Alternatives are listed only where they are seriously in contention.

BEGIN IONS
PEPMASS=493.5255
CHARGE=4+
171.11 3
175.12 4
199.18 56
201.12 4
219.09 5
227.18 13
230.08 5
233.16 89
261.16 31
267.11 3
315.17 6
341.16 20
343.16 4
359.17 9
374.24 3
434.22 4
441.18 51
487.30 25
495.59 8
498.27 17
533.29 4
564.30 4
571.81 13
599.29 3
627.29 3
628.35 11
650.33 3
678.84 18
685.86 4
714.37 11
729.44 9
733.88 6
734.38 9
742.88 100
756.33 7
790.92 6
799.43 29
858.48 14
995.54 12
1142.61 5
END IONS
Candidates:
1. FILLGGDLFHENKPSRK (0.99)
Formula: C91H143N25O24 | Error: -0.4 ppm | Intensity explained: 76% | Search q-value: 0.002 | Protein match: Double-strand break repair protein MRE11 (MRE11, P49959) | Position in protein: 54-70 | Taxon: Homo sapiens
Identified fragments:
y13++	742.88
a2+	233.16
internal IL-CO	199.18
b2+	261.16
y14++	799.43
y4+	487.30
y8++	498.27
y7+	858.48
internal IL	227.18
y9++	571.81
y8+	995.54
y10++	628.35
y12++	714.37
y13-H2O++ 13C	734.38
y6+	729.44
y13-H2O++	733.88
y14-NH3++	790.92
internal GGD	230.08
y9+	1142.61
y14+++	533.29
internal LGGD	343.16
y11++	685.86
internal LG	171.11
internal HE	267.11
b3+	374.24

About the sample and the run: Species of origin: Homo sapiens. Sample details: material: purified recombinant MRN complex with ATM and DNA; strain: Expi293F (expression host); treatment: BS3 crosslinking with 80 bp dsDNA, ATP and ATM; extract: in-gel trypsin digest. Digestion enzyme: trypsin. Instrument of acquisition: Orbitrap Exploris 480. Multiply charged fragments may be listed at their singly charged m/z, since the data were charge-deconvoluted.